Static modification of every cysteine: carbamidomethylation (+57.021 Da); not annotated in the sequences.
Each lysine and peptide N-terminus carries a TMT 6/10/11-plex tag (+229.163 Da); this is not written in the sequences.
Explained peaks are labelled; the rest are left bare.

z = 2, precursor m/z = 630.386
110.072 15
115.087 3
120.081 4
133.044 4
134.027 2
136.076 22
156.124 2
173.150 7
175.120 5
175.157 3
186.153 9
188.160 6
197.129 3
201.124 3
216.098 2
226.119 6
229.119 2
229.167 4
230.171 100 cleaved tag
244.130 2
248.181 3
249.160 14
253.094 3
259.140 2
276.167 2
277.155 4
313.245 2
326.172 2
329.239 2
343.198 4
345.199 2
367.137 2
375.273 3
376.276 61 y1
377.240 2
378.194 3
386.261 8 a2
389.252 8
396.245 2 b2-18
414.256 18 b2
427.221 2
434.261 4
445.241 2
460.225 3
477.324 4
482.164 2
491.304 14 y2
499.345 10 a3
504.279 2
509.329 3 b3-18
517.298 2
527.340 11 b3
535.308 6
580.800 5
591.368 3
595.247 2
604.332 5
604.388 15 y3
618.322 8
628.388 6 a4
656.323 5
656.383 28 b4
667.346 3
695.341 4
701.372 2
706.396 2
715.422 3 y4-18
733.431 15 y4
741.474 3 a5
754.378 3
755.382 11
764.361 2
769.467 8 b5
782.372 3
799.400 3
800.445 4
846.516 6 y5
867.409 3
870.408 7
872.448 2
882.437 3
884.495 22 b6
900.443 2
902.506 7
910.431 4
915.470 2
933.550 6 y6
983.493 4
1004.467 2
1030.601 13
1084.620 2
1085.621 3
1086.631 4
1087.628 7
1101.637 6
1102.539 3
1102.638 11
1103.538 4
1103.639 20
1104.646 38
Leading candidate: PSIEIN[+0.9840]K
Confidence: 0.99
Formula: C51[13C]8H100N10[15N]2O17
Monoisotopic mass: 1258.7538 Da
Matched intensity: 46%
Protein: CD48 antigen (Cd48, P18181)
Precursor neutral mass: 1258.757 Da

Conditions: The biological source of the sample is Mus musculus.